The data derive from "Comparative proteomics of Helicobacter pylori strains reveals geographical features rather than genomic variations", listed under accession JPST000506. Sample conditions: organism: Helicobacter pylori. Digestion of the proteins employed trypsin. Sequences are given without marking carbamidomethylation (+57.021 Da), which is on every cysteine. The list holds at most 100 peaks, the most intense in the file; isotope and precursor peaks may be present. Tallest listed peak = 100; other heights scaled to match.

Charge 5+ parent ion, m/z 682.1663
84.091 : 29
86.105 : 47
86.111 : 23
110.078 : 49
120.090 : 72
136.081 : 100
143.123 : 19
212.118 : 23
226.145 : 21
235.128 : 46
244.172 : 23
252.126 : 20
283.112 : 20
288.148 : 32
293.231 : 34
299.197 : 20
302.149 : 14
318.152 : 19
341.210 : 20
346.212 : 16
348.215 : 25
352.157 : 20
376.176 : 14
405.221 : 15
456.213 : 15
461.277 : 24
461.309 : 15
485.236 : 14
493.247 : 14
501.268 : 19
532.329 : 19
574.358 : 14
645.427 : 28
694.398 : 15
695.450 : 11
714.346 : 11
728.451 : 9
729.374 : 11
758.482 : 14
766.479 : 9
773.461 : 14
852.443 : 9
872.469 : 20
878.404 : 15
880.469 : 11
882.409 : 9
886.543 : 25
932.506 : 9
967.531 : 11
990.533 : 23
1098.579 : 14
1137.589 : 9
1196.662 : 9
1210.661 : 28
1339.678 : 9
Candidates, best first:
1) APHLLLLAGIQGDEPGGFNAANLFLMHYSVLK | low
Precursor neutral mass: 3405.795 Da
Fragment annotation:
y8+	990.533
b5+	532.329
b7+	758.482
b9+	886.543
b3-H2O+	288.148